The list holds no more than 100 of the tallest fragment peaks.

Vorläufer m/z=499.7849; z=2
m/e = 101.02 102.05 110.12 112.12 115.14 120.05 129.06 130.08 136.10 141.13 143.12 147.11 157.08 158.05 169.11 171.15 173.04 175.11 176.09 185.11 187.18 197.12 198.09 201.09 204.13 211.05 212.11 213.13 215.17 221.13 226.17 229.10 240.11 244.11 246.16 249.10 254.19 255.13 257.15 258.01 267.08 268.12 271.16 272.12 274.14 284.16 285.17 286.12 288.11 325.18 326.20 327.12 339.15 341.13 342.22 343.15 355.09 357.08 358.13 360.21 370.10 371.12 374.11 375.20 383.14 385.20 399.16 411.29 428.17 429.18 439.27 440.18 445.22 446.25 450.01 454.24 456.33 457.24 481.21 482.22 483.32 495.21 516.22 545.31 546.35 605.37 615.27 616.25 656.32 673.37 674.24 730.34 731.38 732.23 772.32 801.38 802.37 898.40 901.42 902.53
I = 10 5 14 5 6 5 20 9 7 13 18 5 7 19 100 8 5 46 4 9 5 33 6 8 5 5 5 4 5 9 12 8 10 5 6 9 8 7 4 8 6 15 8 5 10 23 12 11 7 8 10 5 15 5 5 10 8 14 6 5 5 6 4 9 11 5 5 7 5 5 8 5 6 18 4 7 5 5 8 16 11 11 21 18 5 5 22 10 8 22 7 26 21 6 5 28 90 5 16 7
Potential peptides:
1. PVEQVASLR (prob. 99%)
Formula: C43H75N13O14
Precursor mass error: -0.4 ppm
Intensity explained: 38%
Source protein: Transketolase 1 (tktA, P27302)
Peptide ends: one end was not made by the enzyme
Order taken from the database: none
What each peak is: 175.11 [y1 +R], 288.11 [y2 +L], 375.20 [y3 +S], 446.25 [y4 +A], 545.31 [y5 +V], 673.37 [y6 +Q], 802.37 [y7 +E], 901.42 [y8 +V], 197.12 [b2 +PV], 326.20 [b3 +E], 454.24 [b4 +Q], 157.08 [y1-H2O], 158.05 [y1-NH3], 271.16 [y2-NH3], 656.32 [y6-NH3], 169.11 [a2], 546.35 [y5 isotope], 674.24 [y6 isotope], 902.53 [y8 isotope]

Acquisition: The sample derives from Escherichia coli. The study compares the proteome of an ancestral methanol-dependent Escherichia coli strain (BW25113 ΔfrmA ΔtpiA expressing mdh, hps and phi) grown on methanol plus pyruvate with that of an evolved synthetic methylotroph grown on methanol alone. Five biological replicate cultures per strain were harvested at mid-exponential phase and analysed by label-free proteomics. Proteolytic enzyme: trypsin. Data were collected on Orbitrap Fusion Lumos. Fragment masses are of low resolution, good to about 0.5 m/z.